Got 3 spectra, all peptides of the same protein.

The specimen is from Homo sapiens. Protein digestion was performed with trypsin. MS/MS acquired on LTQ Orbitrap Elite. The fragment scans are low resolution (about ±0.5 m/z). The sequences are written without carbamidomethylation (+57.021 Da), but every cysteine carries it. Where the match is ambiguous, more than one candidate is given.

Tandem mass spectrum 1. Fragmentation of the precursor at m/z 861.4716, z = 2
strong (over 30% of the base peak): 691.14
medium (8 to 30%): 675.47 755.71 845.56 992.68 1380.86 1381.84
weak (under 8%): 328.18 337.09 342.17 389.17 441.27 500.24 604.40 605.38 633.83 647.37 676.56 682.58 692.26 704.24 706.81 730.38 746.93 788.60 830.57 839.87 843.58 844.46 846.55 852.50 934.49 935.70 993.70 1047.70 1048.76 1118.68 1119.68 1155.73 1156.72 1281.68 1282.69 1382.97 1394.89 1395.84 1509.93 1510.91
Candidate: VIEPQYFGLAYLFR[Label:13C(6)]
Confidence: 99%
Alternatives: -
Assigned peaks:
441.27,y3
604.40,y4
605.38,y4 iso1
675.47,y5
676.56,y5 iso1
691.14,y11^2
730.38,b6
755.71,y12^2
788.60,y6
845.56,y7
846.55,y7 iso1
852.50,precursor-18^2
992.68,y8
993.70,y8 iso1
1047.70,b9
1048.76,b9 iso1
1118.68,b10
1119.68,b10 iso1
1155.73,y9
1156.72,y9 iso1
1281.68,b11
1282.69,b11 iso1
1380.86,y11
1381.84,y11 iso1
1394.89,b12
1395.84,b12 iso1
1509.93,y12
1510.91,y12 iso1

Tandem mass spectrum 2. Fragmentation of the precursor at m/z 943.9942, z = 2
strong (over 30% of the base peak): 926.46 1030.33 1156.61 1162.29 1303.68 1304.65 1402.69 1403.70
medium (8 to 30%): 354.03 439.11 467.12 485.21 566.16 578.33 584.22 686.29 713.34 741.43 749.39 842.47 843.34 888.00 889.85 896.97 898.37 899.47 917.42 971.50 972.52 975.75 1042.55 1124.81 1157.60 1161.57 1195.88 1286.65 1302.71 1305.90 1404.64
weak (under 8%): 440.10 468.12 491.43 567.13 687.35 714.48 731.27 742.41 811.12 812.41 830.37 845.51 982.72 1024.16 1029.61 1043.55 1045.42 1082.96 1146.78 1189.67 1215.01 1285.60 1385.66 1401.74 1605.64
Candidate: EQNIVFNAETYSNLIK[Label:2H(4)]
Confidence: 99%
Alternatives: -
Assigned peaks:
354.03,b3-18
467.12,b4-18
485.21,b4
491.43,y4
566.16,b5-18
578.33,y5
584.22,b5
713.34,b6-18
731.27,b6
741.43,y6
742.41,y6 iso1
749.39,y13-18^2
842.47,y7
845.51,b7
898.37,b8-18
899.47,b8-17
971.50,y8
972.52,y8 iso1
1042.55,y9
1043.55,y9 iso1
1045.42,b9
1156.61,y10
1157.60,y10 iso1
1285.60,y11-18
1286.65,y11-17
1303.68,y11
1304.65,y11 iso1
1385.66,y12-17
1402.69,y12
1403.70,y12 iso1
1605.64,b14-18

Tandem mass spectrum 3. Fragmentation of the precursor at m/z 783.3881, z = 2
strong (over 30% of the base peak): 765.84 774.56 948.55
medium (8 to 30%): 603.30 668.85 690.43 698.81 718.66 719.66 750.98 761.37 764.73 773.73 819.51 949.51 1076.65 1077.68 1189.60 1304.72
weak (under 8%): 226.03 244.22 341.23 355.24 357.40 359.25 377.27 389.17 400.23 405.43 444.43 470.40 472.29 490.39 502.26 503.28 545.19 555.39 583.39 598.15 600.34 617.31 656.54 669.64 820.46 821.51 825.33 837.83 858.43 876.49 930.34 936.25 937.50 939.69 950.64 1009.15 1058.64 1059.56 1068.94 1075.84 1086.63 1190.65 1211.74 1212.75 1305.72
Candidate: EK[Label:2H(4)]DIQEESTFSSR[Label:13C(6)]
Confidence: 99%
Alternatives: -
Assigned peaks:
244.22,b2-18
355.24,y3
359.25,b3-18
377.27,b3
472.29,b4-18
490.39,b4
502.26,y4
600.34,b5-18
603.30,y5
690.43,y6
774.56,precursor-18^2
819.51,y7
820.46,y7 iso1
858.43,b7-18
876.49,b7
948.55,y8
949.51,y8 iso1
1058.64,y9-18
1059.56,y9-17
1076.65,y9
1077.68,y9 iso1
1189.60,y10
1190.65,y10 iso1
1211.74,b10
1304.72,y11
1305.72,y11 iso1

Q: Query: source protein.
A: Leucine-rich PPR motif-containing protein, mitochondrial (LRPPRC, P42704).

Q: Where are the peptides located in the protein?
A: EKDIQEESTFSSR (65-77), EQNIVFNAETYSNLIK (1060-1075), VIEPQYFGLAYLFR (1210-1223).

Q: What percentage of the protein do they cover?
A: Of 1394 residues, they cover 43 (3%).